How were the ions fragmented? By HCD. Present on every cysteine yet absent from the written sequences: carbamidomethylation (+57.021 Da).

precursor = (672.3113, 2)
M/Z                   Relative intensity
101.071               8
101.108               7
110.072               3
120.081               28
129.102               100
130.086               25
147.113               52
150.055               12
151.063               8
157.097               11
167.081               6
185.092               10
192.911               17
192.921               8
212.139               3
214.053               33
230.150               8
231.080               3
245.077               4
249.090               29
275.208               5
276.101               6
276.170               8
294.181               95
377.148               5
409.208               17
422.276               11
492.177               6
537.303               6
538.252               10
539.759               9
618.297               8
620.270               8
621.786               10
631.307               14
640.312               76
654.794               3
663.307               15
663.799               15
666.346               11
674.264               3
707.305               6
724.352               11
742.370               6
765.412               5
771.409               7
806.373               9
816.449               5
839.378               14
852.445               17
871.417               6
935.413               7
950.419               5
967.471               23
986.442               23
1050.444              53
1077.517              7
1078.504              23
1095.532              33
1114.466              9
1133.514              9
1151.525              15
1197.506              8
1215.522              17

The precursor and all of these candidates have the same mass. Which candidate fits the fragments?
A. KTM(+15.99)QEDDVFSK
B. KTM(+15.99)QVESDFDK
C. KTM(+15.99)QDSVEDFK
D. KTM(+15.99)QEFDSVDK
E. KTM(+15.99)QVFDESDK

C, namely KTM(+15.99)QDSVEDFK. For the b and y ions, the match counts are 6 for A, 8 for B, 15 for C, 6 for D and 6 for E.

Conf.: firm
Assigned peaks:
  129.10 y1-H2O
  294.18 y2
  640.31 p-CH4SO++
  1050.44 b9
  147.11 y1
  249.09 int(TM(+15.99))
  120.08 F immonium
  130.09 y1-NH3
  986.44 b9-CH4SO
  1215.52 y10
  409.21 y3
  663.31 p-H2O++
  1151.53 y10-CH4SO
  663.80 p-NH3++
  839.38 y7
  724.35 y6
  538.25 y4
  1133.51 b10-CH4SO
  806.37 b7
  1114.47 y9
  620.27 b5
  1197.51 b10
  276.17 y2-H2O
  230.15 b2
  101.07 Q immonium
  101.11 a1
  935.41 b8
  871.42 b8-CH4SO
  492.18 int(TM(+15.99)QD)
  707.31 b6
  276.10 int(M(+15.99)Q)
  742.37 b7-CH4SO
  950.42 y8-NH3
  377.15 int(TM(+15.99)Q)
  245.08 int(ED)
  212.14 b2-H2O
  231.08 int(TM(+15.99)-H2O)